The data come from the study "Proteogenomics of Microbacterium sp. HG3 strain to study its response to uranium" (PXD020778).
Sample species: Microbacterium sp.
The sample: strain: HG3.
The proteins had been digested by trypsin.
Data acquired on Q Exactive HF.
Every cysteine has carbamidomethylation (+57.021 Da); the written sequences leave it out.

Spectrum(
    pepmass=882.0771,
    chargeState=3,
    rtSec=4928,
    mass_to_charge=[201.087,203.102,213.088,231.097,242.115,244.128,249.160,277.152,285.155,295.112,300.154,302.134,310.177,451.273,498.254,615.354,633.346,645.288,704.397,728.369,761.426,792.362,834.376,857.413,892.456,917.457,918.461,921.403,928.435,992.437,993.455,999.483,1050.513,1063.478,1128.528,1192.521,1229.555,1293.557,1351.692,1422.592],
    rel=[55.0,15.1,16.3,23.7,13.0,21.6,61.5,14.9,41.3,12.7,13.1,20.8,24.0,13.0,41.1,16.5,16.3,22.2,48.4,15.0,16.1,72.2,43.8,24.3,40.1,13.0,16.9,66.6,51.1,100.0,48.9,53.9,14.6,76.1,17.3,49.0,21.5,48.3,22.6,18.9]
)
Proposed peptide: LYDKLAGMTGTAETEAAEFM[+15.9949]STYK - 0.99
Chemical formula: C115H178N26O41S2; Calculated mass: 2643.2084 Da; Error: +0.4 ppm; Explained intensity: 76%; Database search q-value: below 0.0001; Measured neutral mass: 2643.209 Da; Stretches of unproven order: L1-Y2, D3-A6, T9-G10, T11-A12, S21-T22, Y23-K24
What each peak is: 310.18 [y2], 498.25 [y4], 645.29 [y5], 792.36 [y6], 921.40 [y7], 992.44 [y8], 1063.48 [y9], 1192.52 [y10], 1293.56 [y11], 1422.59 [y12], 277.15 [b2], 704.40 [b6], 761.43 [b7], 892.46 [b8], 1050.51 [b10], 928.44 [y8-CH4SO], 999.48 [y9-CH4SO], 615.35 [b5-H2O], 249.16 [a2], 201.09 [internal AE], 203.10 [internal ET-CO], 213.09 [internal ET-H2O], 231.10 [internal ET], 244.13 [internal DK], 295.11 [internal FM[+15.9949]], 302.13 [internal TAE]